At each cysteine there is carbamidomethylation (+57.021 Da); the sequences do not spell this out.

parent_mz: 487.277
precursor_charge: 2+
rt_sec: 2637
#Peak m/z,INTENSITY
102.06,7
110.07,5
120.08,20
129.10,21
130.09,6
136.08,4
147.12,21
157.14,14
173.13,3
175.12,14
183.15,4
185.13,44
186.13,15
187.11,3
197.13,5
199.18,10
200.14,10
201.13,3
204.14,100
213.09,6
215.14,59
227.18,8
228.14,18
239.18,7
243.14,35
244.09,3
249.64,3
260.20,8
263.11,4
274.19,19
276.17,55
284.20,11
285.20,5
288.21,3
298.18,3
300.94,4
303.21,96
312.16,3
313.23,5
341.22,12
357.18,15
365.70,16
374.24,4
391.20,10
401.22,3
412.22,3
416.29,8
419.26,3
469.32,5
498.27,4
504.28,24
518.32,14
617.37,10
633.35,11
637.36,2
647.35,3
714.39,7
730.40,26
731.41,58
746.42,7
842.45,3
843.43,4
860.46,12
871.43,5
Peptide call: LENILDTR, 99%
Modified residues: none
Molecular formula: C41H72N12O15
Monoisotopic mass: 972.5240 Da
Cleavages seen: 7 of 7
Protein: MFS transporter (BTBSAS_140047, A0A1D2LPV2)
Protein positions: 188-195
Neutral mass: 972.539 Da
Marked peaks: 215.14 -> a2+ | 731.41 -> y6+ | 276.17 -> y2+ | 243.14 -> b2+ | 504.28 -> y4+ | 357.18 -> b3+ | 175.12 -> y1+ | 860.46 -> y7+ | 341.22 -> int(NIL) | 617.37 -> y5+ | 391.20 -> y3+ | 102.06 -> immonium E | 714.39 -> y6-NH3+ | 843.43 -> y7-NH3+ | 842.45 -> y7-H2O+

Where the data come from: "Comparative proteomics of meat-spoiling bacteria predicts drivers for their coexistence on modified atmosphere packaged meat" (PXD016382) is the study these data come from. Recorded for this sample: material: bacterial cells; medium: meat simulation medium; time: exponential growth phase. The protease here was trypsin. Tandem mass spectra were obtained on Q Exactive HF-X by means of HCD fragmentation.